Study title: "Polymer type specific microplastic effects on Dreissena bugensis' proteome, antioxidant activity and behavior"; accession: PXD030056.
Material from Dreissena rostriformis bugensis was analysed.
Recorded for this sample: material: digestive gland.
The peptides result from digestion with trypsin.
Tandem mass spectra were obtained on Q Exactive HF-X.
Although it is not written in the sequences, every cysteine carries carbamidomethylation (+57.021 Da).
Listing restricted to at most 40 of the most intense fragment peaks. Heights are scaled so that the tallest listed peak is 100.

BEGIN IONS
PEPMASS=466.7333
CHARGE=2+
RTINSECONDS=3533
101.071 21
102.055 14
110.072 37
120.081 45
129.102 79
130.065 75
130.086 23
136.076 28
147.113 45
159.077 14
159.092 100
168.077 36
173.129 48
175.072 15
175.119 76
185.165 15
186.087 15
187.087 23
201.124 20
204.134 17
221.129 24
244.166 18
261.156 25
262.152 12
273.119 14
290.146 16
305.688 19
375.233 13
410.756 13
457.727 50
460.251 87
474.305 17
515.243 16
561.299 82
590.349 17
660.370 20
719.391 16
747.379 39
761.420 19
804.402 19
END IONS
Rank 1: QGWTGLDR
Probability correct: 99%
Competing matches: none close
PTMs: none
Monoisotopic mass: 931.4512 Da
Intensity explained: 44%
Cleavages seen: 6 of 7
Neutral mass: 931.452 Da
Residues the ladder does not order: G5-L6
Marked peaks: 175.119 (y1+); 290.146 (y2+); 460.251 (y4+); 561.299 (y5+); 747.379 (y6+); 804.402 (y7+); 186.087 (b2+); 273.119 (y2-NH3+); 168.077 (b2-H2O+); 101.071 (a1+); 457.727 (parent-H2O++); 159.077 (internal TG); 159.092 (W immonium)